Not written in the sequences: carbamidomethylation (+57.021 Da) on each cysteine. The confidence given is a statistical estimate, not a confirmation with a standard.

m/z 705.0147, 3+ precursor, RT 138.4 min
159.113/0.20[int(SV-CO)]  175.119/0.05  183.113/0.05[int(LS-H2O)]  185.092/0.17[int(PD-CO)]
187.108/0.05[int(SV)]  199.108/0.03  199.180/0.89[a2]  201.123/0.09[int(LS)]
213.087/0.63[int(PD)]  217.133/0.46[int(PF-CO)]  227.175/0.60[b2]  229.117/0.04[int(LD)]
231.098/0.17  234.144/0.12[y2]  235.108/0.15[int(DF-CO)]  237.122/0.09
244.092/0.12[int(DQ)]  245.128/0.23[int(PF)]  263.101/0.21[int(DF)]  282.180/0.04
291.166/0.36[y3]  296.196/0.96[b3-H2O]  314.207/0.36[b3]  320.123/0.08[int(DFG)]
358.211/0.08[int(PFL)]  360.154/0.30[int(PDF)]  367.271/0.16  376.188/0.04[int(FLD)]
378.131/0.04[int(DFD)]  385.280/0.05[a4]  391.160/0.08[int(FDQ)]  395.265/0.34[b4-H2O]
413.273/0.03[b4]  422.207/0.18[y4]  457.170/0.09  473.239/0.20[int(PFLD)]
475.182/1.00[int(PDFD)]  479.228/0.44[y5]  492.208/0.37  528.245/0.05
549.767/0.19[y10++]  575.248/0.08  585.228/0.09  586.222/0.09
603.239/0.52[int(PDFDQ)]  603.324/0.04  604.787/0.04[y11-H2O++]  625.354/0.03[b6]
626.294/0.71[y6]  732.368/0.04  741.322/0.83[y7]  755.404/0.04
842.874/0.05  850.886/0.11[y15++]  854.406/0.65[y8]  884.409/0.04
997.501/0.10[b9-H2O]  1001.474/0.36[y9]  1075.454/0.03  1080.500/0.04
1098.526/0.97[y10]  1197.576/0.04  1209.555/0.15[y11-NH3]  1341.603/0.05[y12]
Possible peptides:
1. LLSVPDFDQPFLDFGMGSK 99%
Modifications: none | Formula: C98H145N21O29S | Monoisotopic mass: 2112.0238 Da | Share of listed intensity explained: 89% | Source protein: Uncharacterized protein (SPO2243, Q5LR86) | Residues: 83-101 | Species: Ruegeria pomeroyi | Precursor neutral mass: 2112.022 Da | Order not fixed by the main ion series: P5-D6, D8-Q9, S18-K19

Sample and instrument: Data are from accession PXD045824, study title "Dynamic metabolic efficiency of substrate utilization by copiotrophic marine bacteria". The study covers Alteromonas macleodii and Ruegeria pomeroyi DSS-3. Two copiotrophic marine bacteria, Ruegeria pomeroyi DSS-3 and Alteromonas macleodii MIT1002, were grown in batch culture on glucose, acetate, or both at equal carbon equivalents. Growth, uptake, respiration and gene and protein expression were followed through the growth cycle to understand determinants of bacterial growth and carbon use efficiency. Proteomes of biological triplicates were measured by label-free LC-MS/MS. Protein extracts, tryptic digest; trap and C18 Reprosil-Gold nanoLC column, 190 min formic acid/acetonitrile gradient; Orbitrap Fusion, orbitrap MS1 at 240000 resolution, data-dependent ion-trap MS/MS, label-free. Peptides were generated by digestion with trypsin. For these measurements the instrument was Orbitrap Fusion.